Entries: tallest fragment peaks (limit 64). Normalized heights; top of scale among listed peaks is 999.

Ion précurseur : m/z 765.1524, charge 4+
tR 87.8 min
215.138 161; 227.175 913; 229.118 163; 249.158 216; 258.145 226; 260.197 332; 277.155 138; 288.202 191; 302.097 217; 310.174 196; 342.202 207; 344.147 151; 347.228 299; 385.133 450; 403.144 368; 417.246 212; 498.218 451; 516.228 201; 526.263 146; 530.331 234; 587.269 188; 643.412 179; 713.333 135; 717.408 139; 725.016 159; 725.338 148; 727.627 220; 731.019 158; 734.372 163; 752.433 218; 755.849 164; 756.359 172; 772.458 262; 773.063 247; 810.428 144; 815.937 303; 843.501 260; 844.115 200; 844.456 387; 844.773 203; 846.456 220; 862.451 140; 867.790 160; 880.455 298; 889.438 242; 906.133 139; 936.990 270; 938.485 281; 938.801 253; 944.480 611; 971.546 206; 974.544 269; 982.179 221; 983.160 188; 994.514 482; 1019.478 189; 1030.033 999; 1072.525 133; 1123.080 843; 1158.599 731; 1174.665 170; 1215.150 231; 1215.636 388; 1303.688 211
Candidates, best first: {"LLDDATLAK(+58.01)ADLEAQQESLKEEQLSLK": "leaning, 75%"}
Precursor neutral mass: 3056.580 Da
Marked peaks:
215.138 161 internal TL; 227.175 913 b2; 229.118 163 internal LD; 249.158 216 unknown; 258.145 226 internal AK(+58.01); 260.197 332 y2; 277.155 138 unknown; 288.202 191 unknown; 302.097 217 internal DDA; 310.174 196 unknown; 342.202 207 b3; 344.147 151 internal LDD; 347.228 299 y3; 385.133 450 unknown; 403.144 368 internal DDAT; 417.246 212 unknown; 498.218 451 unknown; 516.228 201 unknown; 526.263 146 unknown; 530.331 234 unknown; 587.269 188 unknown; 643.412 179 unknown; 713.333 135 unknown; 717.408 139 y6; 725.016 159 unknown; 725.338 148 unknown; 727.627 220 unknown; 731.019 158 unknown; 734.372 163 unknown; 752.433 218 unknown; 755.849 164 unknown; 756.359 172 unknown; 772.458 262 unknown; 773.063 247 unknown; 810.428 144 y21^3; 815.937 303 y14^2; 843.501 260 unknown; 844.115 200 y22^3; 844.456 387 y22^3+i; 844.773 203 unknown; 846.456 220 y7; 862.451 140 unknown; 867.790 160 y23^3; 880.455 298 y15^2; 889.438 242 unknown; 906.133 139 y24^3; 936.990 270 y16^2; 938.485 281 unknown; 938.801 253 unknown; 944.480 611 y25^3; 971.546 206 unknown; 974.544 269 y8; 982.179 221 y26^3; 983.160 188 unknown; 994.514 482 y17^2; 1019.478 189 unknown; 1030.033 999 y18^2; 1072.525 133 unknown; 1123.080 843 y19^2; 1158.599 731 y20^2; 1174.665 170 y10; 1215.150 231 y21^2; 1215.636 388 unknown; 1303.688 211 unknown

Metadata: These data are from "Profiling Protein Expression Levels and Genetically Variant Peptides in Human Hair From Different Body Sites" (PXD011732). Derived from Homo sapiens. The protease here was trypsin. Run on Q Exactive, fragmented with HCD.